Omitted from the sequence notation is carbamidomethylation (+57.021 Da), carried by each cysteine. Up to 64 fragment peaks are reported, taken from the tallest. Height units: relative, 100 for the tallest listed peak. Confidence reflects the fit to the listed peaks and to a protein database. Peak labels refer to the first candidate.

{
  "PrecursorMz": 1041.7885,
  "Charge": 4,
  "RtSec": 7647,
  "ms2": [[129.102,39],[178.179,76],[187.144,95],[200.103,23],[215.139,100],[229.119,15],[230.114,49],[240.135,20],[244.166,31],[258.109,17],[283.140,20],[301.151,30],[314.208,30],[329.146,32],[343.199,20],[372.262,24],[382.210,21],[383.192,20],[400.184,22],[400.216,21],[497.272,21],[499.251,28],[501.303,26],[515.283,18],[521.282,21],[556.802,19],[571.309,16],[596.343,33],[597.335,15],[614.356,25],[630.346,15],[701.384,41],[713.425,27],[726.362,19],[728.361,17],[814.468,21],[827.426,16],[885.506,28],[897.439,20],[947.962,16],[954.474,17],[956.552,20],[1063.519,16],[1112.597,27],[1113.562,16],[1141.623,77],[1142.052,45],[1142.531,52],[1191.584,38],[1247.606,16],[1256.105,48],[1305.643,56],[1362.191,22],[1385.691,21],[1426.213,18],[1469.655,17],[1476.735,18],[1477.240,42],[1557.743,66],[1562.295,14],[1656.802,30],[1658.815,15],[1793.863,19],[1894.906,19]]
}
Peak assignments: 215.14 = b2 | 187.14 = a2 | 1141.62 = y11 | 1557.74 = y15 | 1305.64 = y25++ | 230.11 = internal-TQ | 1256.11 = y24++ | 1142.05 = y22++ | 1477.24 = y28++ 13C | 701.38 = y6 | 129.10 = y1-H2O | 1191.58 = y23++ | 596.34 = b6-H2O | 329.15 = internal-AQE | 244.17 = y2 | 301.15 = internal-VNS | 1656.80 = y16 | 314.21 = b3 | 885.51 = y8 | 1112.60 = b11 | 713.43 = b7 | 501.30 = y4 | 614.36 = b6 | 372.26 = y3 | 200.10 = internal-AQ | 400.18 = internal-AQEA | 1362.19 = y26++ | 814.47 = y7 | 1385.69 = y13 | 497.27 = b5-H2O | 283.14 = internal-VNS-H2O | 897.44 = y17++ | 343.20 = internal-TQI | 1894.91 = y18 | 1793.86 = y17 | 515.28 = b5 | 1426.21 = y27++ | 1476.74 = y28++ | 258.11 = internal-QE | 947.96 = y18++ | 630.35 = y5 | 229.12 = internal-VE
Possible identities: {"TLVNSVVAQEAVTQIVEVGTMVTHVGDEN(+0.98)GQAAIAEEKPK via the M+1 peak": "90%"}
Mods: deamidation on N29; Elemental formula: C178H296N48O64S; Intensity explained: 74%; Bond coverage: 26 of 39; Measured neutral mass: 4163.125 Da (M+1 peak)

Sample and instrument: Digestion of the proteins employed trypsin. The spectra come from Orbitrap Fusion Lumos, and fragmentation was by HCD.